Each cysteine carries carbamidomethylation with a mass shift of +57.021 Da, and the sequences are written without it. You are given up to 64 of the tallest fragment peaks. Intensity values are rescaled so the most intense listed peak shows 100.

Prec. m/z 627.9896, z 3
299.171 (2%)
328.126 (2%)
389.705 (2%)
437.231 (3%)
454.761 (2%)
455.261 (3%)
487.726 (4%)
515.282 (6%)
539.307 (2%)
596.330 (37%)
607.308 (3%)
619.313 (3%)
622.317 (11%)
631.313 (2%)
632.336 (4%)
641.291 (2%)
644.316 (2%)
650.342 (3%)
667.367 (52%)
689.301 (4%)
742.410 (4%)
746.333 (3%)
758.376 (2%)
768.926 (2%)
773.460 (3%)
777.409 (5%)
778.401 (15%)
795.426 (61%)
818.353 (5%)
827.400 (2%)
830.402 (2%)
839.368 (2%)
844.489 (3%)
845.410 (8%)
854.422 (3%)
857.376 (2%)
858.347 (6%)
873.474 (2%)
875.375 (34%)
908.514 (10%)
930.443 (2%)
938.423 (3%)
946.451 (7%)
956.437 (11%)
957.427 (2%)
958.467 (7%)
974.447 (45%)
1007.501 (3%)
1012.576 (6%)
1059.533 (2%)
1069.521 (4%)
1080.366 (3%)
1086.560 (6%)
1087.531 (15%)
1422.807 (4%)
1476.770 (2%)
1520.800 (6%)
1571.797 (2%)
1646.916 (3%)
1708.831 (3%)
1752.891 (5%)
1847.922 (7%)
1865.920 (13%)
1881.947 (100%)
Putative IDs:
- [Acetyl]-SSENKTEGVIQAGNLHR: 99%
Theoretical neutral mass: 1880.9341 Da; Mass error: +6.9 ppm; Cleavages seen: 12 of 16
What each peak is:
y7-NH3^2	389.705
y8^2	454.761
b9^2	487.726
y4	539.307
y5	596.330
parent-NH3^3	622.317
y6-NH3	650.342
y6	667.367
b6	689.301
y14^2	768.926
y7-NH3	778.401
y7	795.426
b7	818.353
b16-H2O^2	845.410
b16^2	854.422
b8-H2O	857.376
b8-NH3	858.347
b8	875.375
y8	908.514
a9	946.451
b9-H2O	956.437
b9-NH3	957.427
b9	974.447
a10	1059.533
b10-H2O	1069.521
b10	1087.531
y13	1422.807
y16	1752.891
parent	1881.947

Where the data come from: Taxon: Phytophthora nicotianae. Recorded for this sample: material: zoospore flagella membrane fraction; time: zoospore stage; medium: V8 liquid medium, then 2% water agar for 7 days, zoospores released in water; extract: membrane-enriched (Mem-PER), SDS-PAGE gel band in-gel tryptic digest. Enzyme: trypsin. The measurements were made on timsTOF Pro.